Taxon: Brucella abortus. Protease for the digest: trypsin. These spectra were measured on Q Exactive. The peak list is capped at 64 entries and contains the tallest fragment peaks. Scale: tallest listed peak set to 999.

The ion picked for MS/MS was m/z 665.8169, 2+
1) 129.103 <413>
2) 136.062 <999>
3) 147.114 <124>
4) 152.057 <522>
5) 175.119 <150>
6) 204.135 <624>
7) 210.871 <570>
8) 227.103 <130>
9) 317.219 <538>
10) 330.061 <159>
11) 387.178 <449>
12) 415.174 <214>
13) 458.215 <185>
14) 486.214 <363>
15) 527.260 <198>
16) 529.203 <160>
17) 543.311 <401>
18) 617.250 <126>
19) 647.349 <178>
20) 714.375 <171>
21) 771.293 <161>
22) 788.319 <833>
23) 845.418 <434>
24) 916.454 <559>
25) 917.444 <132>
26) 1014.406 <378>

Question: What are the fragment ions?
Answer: 147.11: y1, 204.14: y2, 317.22: y3, 543.31: y5, 714.38: y7, 845.42: y8, 916.45: y9, 527.26: y10(2+), 415.17: b4, 486.21: b5, 617.25: b6, 788.32: b8, 1014.41: b10, 129.10: y1-18, 771.29: b8-17, 387.18: a4, 458.22: a5, 227.10: int. PE

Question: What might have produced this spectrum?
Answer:
  YGGHAMGNPELGK (99%)